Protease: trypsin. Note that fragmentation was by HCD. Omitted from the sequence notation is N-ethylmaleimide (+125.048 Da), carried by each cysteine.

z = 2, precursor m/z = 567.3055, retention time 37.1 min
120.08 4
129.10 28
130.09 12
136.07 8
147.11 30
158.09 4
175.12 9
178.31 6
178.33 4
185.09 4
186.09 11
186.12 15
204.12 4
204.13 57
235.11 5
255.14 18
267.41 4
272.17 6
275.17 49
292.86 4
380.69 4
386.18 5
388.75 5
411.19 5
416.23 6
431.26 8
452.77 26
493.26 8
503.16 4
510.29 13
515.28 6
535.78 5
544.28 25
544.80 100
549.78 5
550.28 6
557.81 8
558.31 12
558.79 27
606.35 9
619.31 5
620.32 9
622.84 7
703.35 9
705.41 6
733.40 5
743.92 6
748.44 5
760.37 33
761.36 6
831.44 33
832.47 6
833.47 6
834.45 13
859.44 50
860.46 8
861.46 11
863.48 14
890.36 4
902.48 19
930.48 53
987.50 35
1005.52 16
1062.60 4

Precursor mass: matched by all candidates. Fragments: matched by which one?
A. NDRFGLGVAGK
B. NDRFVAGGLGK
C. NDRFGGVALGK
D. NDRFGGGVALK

Option: A; peptide: NDRFGLGVAGK. Series b and y, matched ions: 14 for A, 12 for B, 8 for C and 6 for D.

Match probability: 99%
Peak assignments: 120.08: imm(F), 129.10: y1-H2O, 130.09: y1-NH3, 147.11: y1, 186.12: y2-H2O, 204.13: y2, 275.17: y3, 380.69: b7 2+, 386.18: b3, 431.26: y5, 452.77: y9 2+, 510.29: y10 2+, 558.31: precursor-H2O 2+, 558.79: precursor-NH3 2+, 703.35: b6, 748.44: y8, 760.37: b7, 831.44: a8, 859.44: b8, 902.48: a9, 930.48: b9, 987.50: b10